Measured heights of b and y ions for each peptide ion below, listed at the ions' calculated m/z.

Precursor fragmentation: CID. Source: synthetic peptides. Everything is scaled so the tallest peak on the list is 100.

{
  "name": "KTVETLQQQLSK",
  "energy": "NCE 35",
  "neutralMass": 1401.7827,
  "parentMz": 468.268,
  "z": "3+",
  "peakList": [[731.405, 100.0, "y6+"], [603.346, 97.9, "y5+"], [366.206, 76.0, "y6++"], [585.330, 76.0, "b10++"], [400.729, 74.0, "b7++"], [559.309, 65.6, "b5+"], [672.393, 59.4, "b6+"], [628.846, 57.3, "b11++"], [458.261, 54.2, "b4+"], [234.145, 42.7, "y2+"], [336.700, 40.6, "b6++"], [475.287, 18.8, "y4+"], [528.788, 18.8, "b9++"], [347.229, 17.7, "y3+"], [422.748, 17.7, "y7++"], [329.218, 13.5, "b3+"], [537.793, 12.5, "y9++"], [800.451, 11.5, "b7+"], [147.113, 10.4, "y1+"], [302.177, 8.3, "y5++"], [587.327, 8.3, "y10++"], [637.851, 6.2, "y11++"], [230.150, 3.1, "b2+"], [280.158, 3.1, "b5++"], [473.272, 2.1, "y8++"], [928.510, 2.1, "b8+"], [238.147, 1.0, "y4++"]]
}

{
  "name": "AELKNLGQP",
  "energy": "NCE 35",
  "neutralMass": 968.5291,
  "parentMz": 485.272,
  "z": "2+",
  "peakList": [[854.473, 100.0, "b8+"], [427.740, 38.0, "b8++"], [244.129, 23.0, "y2+"], [769.457, 11.0, "y7+"], [669.393, 10.0, "b6+"], [726.414, 10.0, "b7+"], [201.087, 9.0, "b2+"], [449.753, 7.0, "y8++"], [656.373, 7.0, "y6+"], [414.235, 6.0, "y4+"], [385.232, 5.0, "y7++"], [442.266, 5.0, "b4+"], [314.171, 4.0, "b3+"], [301.151, 3.0, "y3+"], [363.711, 2.0, "b7++"], [528.278, 2.0, "y5+"], [328.690, 1.0, "y6++"]]
}

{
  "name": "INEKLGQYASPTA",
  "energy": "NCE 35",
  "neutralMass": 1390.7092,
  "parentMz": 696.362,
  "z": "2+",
  "peakList": [[1104.568, 100.0, "b10+"], [1017.536, 80.0, "b9+"], [288.155, 45.0, "y3+"], [375.187, 33.0, "y4+"], [783.436, 32.0, "b7+"], [609.288, 23.0, "y6+"], [651.838, 22.0, "b12++"], [946.499, 20.0, "b8+"], [907.452, 16.0, "y9+"], [598.356, 15.0, "b5+"], [357.177, 13.0, "b3+"], [655.377, 13.0, "b6+"], [794.368, 13.0, "y8+"], [1164.589, 12.0, "y11+"], [1035.547, 9.0, "y10+"], [582.798, 8.0, "y11++"], [737.346, 7.0, "y7+"], [485.272, 6.0, "b4+"], [446.225, 5.0, "y5+"], [601.314, 5.0, "b11++"], [228.134, 3.0, "b2+"], [552.788, 3.0, "b10++"], [509.272, 1.0, "b9++"], [518.277, 1.0, "y10++"]]
}

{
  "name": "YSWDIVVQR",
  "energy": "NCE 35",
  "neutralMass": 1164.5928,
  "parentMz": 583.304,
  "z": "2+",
  "peakList": [[501.314, 100.0, "y4+"], [402.246, 61.0, "y3+"], [729.425, 47.0, "y6+"], [458.256, 46.0, "y7++"], [915.505, 42.0, "y7+"], [552.209, 34.0, "b4+"], [614.398, 34.0, "y5+"], [665.293, 33.0, "b5+"], [303.178, 26.0, "y2+"], [764.361, 18.0, "b6+"], [251.103, 17.0, "b2+"], [863.430, 8.0, "b7+"], [991.488, 8.0, "b8+"], [1002.537, 6.0, "y8+"], [175.119, 5.0, "y1+"], [437.182, 3.0, "b3+"]]
}

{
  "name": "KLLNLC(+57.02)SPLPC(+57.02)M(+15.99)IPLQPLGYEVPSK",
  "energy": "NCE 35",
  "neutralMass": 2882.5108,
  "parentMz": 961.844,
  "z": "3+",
  "peakList": [[922.968, 100.0, "y16++"], [1327.726, 69.0, "y12+"], [989.530, 63.0, "y9+"], [1039.597, 52.0, "b9+"], [779.393, 41.0, "y7+"], [664.366, 36.0, "y12++"], [1277.167, 35.0, "b22++"], [948.001, 26.0, "b16++"], [778.904, 25.0, "b13++"], [1556.800, 22.0, "b13+"], [883.972, 15.0, "b15++"], [1117.589, 13.0, "y10+"], [722.372, 12.0, "y6+"], [926.513, 12.0, "b8+"], [1071.552, 11.0, "y19++"], [1227.633, 11.0, "b21++"], [331.198, 9.0, "y3+"], [829.460, 9.0, "b7+"], [720.909, 7.0, "y13++"], [742.428, 7.0, "b6+"], [892.477, 7.0, "y8+"], [874.442, 6.0, "y15++"], [1151.568, 6.0, "y20++"], [827.430, 5.0, "b14++"], [1028.036, 5.0, "y18++"], [1053.070, 5.0, "b18++"], [559.309, 4.0, "y5+"], [794.426, 4.0, "y14++"], [996.528, 4.0, "b17++"], [1163.112, 4.0, "b20++"], [1230.673, 4.0, "y11+"], [1321.673, 4.0, "y23++"], [1440.810, 4.0, "y13+"], [430.266, 3.0, "y4+"], [495.269, 3.0, "y9++"], [582.397, 3.0, "b5+"], [648.844, 3.0, "b11++"], [1081.580, 3.0, "b19++"], [1296.680, 3.0, "b11+"], [1369.210, 3.0, "b24++"], [1443.716, 3.0, "b12+"], [520.302, 2.0, "b9++"], [568.828, 2.0, "b10++"], [979.510, 2.0, "y17++"], [1208.110, 2.0, "y21++"], [1325.694, 2.0, "b23++"], [1378.215, 2.0, "y24++"], [1766.937, 2.0, "b15+"], [390.200, 1.0, "y7++"], [446.742, 1.0, "y8++"], [615.840, 1.0, "y11++"], [1136.650, 1.0, "b10+"]]
}

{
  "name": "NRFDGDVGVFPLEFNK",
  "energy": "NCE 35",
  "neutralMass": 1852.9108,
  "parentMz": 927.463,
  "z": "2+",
  "peakList": [[1107.522, 100.0, "b10+"], [705.295, 76.0, "b6+"], [747.404, 71.0, "y6+"], [1149.630, 59.0, "y10+"], [960.453, 58.0, "b9+"], [894.472, 47.0, "y7+"], [533.247, 44.0, "b4+"], [1321.679, 41.0, "y12+"], [1446.701, 28.0, "b13+"], [1317.659, 16.0, "b12+"], [804.363, 15.0, "b7+"], [1050.562, 14.0, "y9+"], [408.224, 11.0, "y3+"], [1593.770, 11.0, "b14+"], [792.391, 10.0, "y14++"], [537.267, 8.0, "y4+"], [861.385, 8.0, "b8+"], [602.791, 5.0, "b11++"], [993.540, 4.0, "y8+"], [1707.812, 4.0, "b15+"], [650.351, 3.0, "y5+"], [870.441, 3.0, "y15++"], [1204.575, 3.0, "b11+"], [1436.706, 3.0, "y13+"], [1583.774, 3.0, "y14+"], [418.220, 2.0, "b3+"], [590.268, 2.0, "b5+"], [723.854, 2.0, "b13++"], [797.388, 2.0, "b14++"], [854.410, 2.0, "b15++"], [271.151, 1.0, "b2+"], [1264.657, 1.0, "y11+"]]
}

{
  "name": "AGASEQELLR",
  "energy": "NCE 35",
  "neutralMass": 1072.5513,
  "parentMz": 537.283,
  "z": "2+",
  "peakList": [[658.388, 100.0, "y5+"], [874.463, 78.0, "y7+"], [473.254, 72.0, "y8++"], [787.431, 71.0, "y6+"], [288.203, 54.0, "y2+"], [530.330, 51.0, "y4+"], [899.447, 41.0, "b9+"], [401.287, 37.0, "y3+"], [786.363, 30.0, "b8+"], [175.119, 26.0, "y1+"], [437.735, 25.0, "y7++"], [501.764, 22.0, "y9++"], [416.178, 18.0, "b5+"], [673.279, 14.0, "b7+"], [200.103, 13.0, "b3+"], [287.135, 10.0, "b4+"], [945.500, 9.0, "y8+"], [544.236, 8.0, "b6+"], [394.219, 4.0, "y6++"], [329.698, 2.0, "y5++"], [1002.521, 2.0, "y9+"]]
}

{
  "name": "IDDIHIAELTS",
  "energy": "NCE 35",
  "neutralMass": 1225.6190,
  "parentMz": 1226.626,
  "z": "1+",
  "peakList": [[1020.536, 100.0, "b9+"], [907.452, 63.0, "b8+"], [1121.584, 62.0, "b10+"], [707.372, 47.0, "b6+"], [778.409, 25.0, "b7+"], [594.288, 24.0, "b5+"], [883.488, 14.0, "y8+"], [770.404, 10.0, "y7+"], [998.515, 6.0, "y9+"]]
}

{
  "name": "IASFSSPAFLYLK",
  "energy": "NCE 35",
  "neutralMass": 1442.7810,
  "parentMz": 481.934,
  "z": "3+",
  "peakList": [[469.771, 100.0, "y8++"], [426.255, 3.0, "y7++"], [683.413, 2.0, "y5+"], [342.210, 1.0, "y5++"]]
}

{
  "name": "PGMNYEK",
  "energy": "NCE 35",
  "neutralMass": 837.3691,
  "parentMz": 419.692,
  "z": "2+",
  "peakList": [[741.324, 100.0, "y6+"], [684.302, 40.0, "y5+"], [692.271, 22.0, "b6+"], [553.262, 16.0, "y4+"], [147.113, 14.0, "y1+"], [155.081, 13.0, "b2+"], [400.165, 9.0, "b4+"], [563.228, 9.0, "b5+"], [439.219, 8.0, "y3+"], [286.122, 4.0, "b3+"], [276.155, 3.0, "y2+"], [342.655, 1.0, "y5++"]]
}

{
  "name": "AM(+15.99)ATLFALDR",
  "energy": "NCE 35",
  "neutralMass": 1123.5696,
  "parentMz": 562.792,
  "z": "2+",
  "peakList": [[906.504, 100.0, "y8+"], [621.336, 89.0, "y5+"], [835.438, 52.0, "b8+"], [474.267, 43.0, "y4+"], [734.420, 42.0, "y6+"], [504.249, 37.0, "b5+"], [290.117, 24.0, "b3+"], [219.080, 20.0, "b2+"], [403.230, 17.0, "y3+"], [527.273, 15.0, "y9++"], [722.354, 14.0, "b7+"], [391.165, 12.0, "b4+"], [651.317, 11.0, "b6+"], [175.119, 8.0, "y1+"], [950.465, 5.0, "b9+"], [453.756, 2.0, "y8++"], [311.171, 1.0, "y5++"]]
}